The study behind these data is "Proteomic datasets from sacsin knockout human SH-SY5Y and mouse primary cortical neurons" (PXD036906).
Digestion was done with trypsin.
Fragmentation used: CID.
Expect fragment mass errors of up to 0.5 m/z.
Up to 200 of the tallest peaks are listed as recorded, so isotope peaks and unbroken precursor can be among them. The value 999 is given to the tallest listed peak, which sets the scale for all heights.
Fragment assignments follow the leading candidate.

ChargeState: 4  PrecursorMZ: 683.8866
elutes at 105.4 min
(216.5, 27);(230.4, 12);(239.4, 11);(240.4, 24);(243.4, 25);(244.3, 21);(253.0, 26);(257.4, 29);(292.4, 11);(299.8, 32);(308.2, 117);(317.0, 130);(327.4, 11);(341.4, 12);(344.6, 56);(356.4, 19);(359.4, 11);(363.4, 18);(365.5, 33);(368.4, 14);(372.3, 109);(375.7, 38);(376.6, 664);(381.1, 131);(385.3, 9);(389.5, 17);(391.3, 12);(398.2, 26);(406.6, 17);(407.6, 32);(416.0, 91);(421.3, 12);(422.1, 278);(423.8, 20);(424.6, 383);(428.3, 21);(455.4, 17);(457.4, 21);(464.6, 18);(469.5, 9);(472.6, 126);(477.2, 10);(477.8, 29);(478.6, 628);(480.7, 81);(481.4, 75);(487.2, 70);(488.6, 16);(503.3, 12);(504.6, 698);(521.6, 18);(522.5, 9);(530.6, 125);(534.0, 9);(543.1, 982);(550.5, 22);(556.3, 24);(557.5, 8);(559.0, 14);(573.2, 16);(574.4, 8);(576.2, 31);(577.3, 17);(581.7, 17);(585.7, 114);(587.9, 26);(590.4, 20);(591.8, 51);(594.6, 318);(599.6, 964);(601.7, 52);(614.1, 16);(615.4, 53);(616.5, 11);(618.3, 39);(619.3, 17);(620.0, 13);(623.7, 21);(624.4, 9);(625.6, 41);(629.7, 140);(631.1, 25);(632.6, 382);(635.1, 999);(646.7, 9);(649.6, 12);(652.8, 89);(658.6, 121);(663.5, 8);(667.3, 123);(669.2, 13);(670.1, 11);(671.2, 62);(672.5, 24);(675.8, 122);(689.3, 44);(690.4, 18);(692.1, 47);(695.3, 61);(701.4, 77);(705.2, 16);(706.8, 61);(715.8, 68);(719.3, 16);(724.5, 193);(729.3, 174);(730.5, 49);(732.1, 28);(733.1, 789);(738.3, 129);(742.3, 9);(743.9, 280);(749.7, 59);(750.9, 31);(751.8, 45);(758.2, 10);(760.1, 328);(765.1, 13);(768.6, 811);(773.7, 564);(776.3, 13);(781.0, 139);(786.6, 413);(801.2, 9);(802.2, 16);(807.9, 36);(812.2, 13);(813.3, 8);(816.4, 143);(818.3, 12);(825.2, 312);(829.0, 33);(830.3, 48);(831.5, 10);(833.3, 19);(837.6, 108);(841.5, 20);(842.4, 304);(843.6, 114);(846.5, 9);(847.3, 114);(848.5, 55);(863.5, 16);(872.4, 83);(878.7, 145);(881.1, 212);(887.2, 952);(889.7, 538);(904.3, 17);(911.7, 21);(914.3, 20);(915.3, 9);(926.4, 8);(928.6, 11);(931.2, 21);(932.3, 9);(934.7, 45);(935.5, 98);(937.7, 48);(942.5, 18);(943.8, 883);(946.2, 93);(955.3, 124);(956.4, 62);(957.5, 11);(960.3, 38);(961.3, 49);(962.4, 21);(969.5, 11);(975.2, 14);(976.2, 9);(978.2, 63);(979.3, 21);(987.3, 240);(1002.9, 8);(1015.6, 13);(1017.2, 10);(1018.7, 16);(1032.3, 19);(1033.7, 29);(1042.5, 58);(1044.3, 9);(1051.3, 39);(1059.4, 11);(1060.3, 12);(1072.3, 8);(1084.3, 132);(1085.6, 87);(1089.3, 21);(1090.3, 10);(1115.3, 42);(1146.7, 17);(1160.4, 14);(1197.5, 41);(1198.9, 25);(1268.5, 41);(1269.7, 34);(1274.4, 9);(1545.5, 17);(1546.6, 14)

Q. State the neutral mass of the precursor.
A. 2731.517 Da, from (m/z − 1.00728) × 4.

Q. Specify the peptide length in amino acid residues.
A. 19 residues in total.

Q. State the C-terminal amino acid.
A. The residue is lysine (K).

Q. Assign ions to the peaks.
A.
376.6	y1 +K[TMT6plex]
504.6	y2 +Q
632.6	y3 +Q
317.0	y3²⁺
381.1	y4²⁺ +Q
847.3	y5 +S
424.6	y5²⁺
480.7	y6²⁺ +L
530.6	y7²⁺ +V
594.6	y8²⁺ +Q
675.8	y9²⁺ +Y
733.1	y10²⁺ +N
768.6	y11²⁺ +A
825.2	y12²⁺ +L
889.7	y13²⁺ +E
946.2	y14²⁺ +I
729.3	b4
842.4	b5 +L
599.6	b8²⁺ +IEL
635.1	b9²⁺ +A
773.7	b11²⁺ +NY
837.6	b12²⁺ +Q
887.2	b13²⁺ +V
943.8	b14²⁺ +L
987.3	b15²⁺ +S
1051.3	b16²⁺ +Q
1115.3	b17²⁺ +Q
615.4	y3-NH3
616.5	y3-NH3 iso1
730.5	b4 iso1
848.5	y5 iso1

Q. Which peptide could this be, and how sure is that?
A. [TMT6plex]-EIEQLIELANYQVLSQQQK[TMT6plex]
Estimated probability: 99%

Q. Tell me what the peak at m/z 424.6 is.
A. Peak at m/z 424.6, assigned y5²⁺: the last 5 residues (SQQQK), charge 2+.

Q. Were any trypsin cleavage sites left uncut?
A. Missed cleavages: none.

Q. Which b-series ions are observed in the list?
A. b4, b5, b8, b9, b11, b12, b13, b14, b15, b16 and b17.

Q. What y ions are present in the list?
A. y1, y2, y3, y4, y5, y6, y7, y8, y9, y10, y11, y12, y13 and y14.